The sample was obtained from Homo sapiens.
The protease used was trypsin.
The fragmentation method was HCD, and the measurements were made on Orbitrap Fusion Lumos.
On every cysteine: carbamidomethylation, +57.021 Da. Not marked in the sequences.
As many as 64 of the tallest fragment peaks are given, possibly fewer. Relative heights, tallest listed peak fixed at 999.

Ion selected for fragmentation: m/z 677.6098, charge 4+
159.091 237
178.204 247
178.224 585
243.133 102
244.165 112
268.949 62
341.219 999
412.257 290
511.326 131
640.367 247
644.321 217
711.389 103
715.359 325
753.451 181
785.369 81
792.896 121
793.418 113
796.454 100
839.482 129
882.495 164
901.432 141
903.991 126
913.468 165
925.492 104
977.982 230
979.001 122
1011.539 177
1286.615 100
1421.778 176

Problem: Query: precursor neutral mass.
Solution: 2706.410 Da, obtained as 4 × (m/z − 1.00728).

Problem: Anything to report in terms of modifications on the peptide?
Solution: Yes, the peptide carries a diglycine remnant of ubiquitin on K2.

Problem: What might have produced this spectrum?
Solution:
1. CK[GG]AAVAWEAGKPLSIEEIEVAPPK (secure)

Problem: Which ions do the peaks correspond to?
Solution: imm(W) at 159.091, IE internal at 243.133, y2 at 244.165, y3 at 341.219, y4 at 412.257, y5 at 511.326, y6 at 640.367, b5 at 644.321, y13^2+ at 711.389, b6 at 715.359, y7 at 753.451, y16^2+ at 839.482, y8 at 882.495, b7 at 901.432, y17^2+ at 903.991, b16^2+ at 913.468, b17^2+ at 977.982, y9 at 1011.539, b11 at 1286.615, y13 at 1421.778

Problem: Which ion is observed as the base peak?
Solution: m/z 341.219 is y3: the last 3 residues (PPK), charge 1+.

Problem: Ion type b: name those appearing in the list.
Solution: b5, b6, b7, b11, b16 and b17.